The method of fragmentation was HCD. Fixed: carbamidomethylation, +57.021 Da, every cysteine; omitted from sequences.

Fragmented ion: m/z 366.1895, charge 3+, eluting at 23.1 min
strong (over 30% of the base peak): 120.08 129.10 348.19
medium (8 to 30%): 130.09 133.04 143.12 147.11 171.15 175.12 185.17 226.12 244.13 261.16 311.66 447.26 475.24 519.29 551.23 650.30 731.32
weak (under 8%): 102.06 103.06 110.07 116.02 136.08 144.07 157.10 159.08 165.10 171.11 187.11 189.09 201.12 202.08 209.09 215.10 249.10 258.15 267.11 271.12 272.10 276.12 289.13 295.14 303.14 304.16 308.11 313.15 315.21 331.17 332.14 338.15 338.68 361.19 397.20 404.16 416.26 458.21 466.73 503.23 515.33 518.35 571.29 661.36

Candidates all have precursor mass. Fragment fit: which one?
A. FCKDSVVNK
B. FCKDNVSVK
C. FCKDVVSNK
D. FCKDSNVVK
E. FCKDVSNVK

Chosen: C (FCKDVVSNK).

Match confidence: 99%
Assigned peaks: 147.11 -> y1, 261.16 -> y2, 348.19 -> y3, 447.26 -> y4, 661.36 -> y6, 475.24 -> y8^2+, 308.11 -> b2, 551.23 -> b4, 276.12 -> b4^2+, 650.30 -> b5, 129.10 -> y1-H2O, 130.09 -> y1-NH3, 244.13 -> y2-NH3, 331.17 -> y3-NH3, 466.73 -> y8-NH3^2+, 267.11 -> b4-H2O^2+, 187.11 -> internal VS, 202.08 -> internal SN, 215.10 -> internal DV, 289.13 -> internal CK, 404.16 -> internal CKD, 503.23 -> internal CKDV, 120.08 -> imm(F), 133.04 -> imm(C(cam))